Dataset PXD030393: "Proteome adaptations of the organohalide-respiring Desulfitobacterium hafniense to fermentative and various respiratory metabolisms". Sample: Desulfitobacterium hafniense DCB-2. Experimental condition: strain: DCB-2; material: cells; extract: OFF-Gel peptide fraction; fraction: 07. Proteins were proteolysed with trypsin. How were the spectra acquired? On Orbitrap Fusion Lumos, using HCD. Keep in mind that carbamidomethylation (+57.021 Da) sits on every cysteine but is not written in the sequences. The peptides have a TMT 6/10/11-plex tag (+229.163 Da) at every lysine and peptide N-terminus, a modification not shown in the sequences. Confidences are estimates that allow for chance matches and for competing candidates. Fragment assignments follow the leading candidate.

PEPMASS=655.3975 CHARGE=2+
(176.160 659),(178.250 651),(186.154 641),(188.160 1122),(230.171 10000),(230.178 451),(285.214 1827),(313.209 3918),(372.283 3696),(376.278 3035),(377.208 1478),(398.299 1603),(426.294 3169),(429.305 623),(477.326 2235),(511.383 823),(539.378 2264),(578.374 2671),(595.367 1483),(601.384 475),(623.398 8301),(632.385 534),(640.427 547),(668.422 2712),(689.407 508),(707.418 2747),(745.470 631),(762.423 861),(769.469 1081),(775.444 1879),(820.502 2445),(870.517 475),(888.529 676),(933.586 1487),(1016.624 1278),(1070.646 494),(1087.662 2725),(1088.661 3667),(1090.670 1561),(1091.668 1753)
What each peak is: y_1 (376.278), y_2 (477.326), y_3 (578.374), y_4 (707.418), y_5 (820.502), y_6 (933.586), b_1 (377.208), y_4-18 (689.407), b_2-64 (426.294), b_3-64 (539.378), b_4-64 (668.422), b_5-64 (769.469), b_6-64 (870.517), prec-64^2 (623.398), tag ion (230.171)
Call: M[+15.9949]IIETTK, probability 0.99
Modifications: oxidation on M1
Molecular formula: C52[13C]8H106N10[15N]2O17S
Monoisotopic mass: 1308.7729 Da
Intensity explained: 56%
Bond coverage: 6 of 6
Protein's organism: Desulfitobacterium hafniense
Neutral mass: 1308.780 Da
Order not shown by the fragments: none